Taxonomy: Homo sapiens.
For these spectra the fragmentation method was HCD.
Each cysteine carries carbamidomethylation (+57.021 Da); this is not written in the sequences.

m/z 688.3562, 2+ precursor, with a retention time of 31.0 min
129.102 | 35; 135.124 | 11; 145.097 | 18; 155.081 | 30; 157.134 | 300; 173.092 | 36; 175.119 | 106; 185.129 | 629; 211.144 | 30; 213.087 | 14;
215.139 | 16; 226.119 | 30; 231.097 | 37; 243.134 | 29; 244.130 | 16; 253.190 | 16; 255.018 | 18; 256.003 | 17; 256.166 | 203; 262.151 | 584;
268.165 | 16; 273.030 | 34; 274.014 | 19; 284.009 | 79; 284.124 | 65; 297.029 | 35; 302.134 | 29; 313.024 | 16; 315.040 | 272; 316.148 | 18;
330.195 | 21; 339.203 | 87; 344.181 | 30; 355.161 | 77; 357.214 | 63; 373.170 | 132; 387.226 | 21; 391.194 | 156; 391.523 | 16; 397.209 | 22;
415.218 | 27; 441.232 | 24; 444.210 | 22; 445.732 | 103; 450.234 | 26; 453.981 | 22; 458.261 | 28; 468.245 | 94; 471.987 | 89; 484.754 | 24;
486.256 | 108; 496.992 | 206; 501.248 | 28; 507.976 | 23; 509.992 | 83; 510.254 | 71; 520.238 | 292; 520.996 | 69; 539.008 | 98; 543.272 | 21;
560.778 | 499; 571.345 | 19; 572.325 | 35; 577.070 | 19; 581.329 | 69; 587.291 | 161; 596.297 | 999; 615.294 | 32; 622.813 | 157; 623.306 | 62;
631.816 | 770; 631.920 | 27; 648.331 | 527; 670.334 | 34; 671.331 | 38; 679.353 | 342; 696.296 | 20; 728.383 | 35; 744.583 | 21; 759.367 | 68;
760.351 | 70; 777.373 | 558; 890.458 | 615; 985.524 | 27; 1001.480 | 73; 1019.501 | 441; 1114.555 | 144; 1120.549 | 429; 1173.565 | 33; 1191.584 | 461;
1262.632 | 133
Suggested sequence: IAATELEKEESR [confident]
Molecular formula: C57H98N16O23
Mass error: -0.9 ppm
Bonds covered: 11 of 11
Protein match: Troponin I, fast skeletal muscle (TNNI2, P48788)
Residues: 25-36
Protein's organism: Homo sapiens
Observed mass: 1374.698 Da
Order not fixed by the main ion series: none
Annotation: 145.097: int AT-CO; 155.081: int AT-H2O; 157.134: a2; 173.092: int AT; 175.119: y1; 185.129: b2; 213.087: int TE-H2O; 215.139: int EL-CO; 226.119: int AAT-H2O; 231.097: int TE; 243.134: int EL; 244.130: int AAT; 256.166: b3; 262.151: y2; 284.124: int ATE-H2O; 302.134: int ATE; 339.203: b4-H2O; 344.181: int TEL; 357.214: b4; 373.170: int AATE; 391.194: y3; 415.218: int ATEL; 445.732: y7^2; 458.261: a5; 468.245: b5-H2O; 484.754: b9-NH3^2; 486.256: b5; 501.248: y8-H2O^2; 510.254: y8^2; 520.238: y4; 560.778: y9^2; 581.329: b6-H2O; 587.291: y10-H2O^2; 596.297: y10^2; 622.813: y11-H2O^2; 623.306: y11-NH3^2; 631.816: y11^2; 648.331: y5; 679.353: prec-H2O^2; 728.383: b7; 759.367: y6-H2O; 760.351: y6-NH3; 777.373: y6; 890.458: y7; 985.524: b9; 1019.501: y8; 1114.555: b10; 1120.549: y9; 1173.565: y10-H2O; 1191.584: y10; 1262.632: y11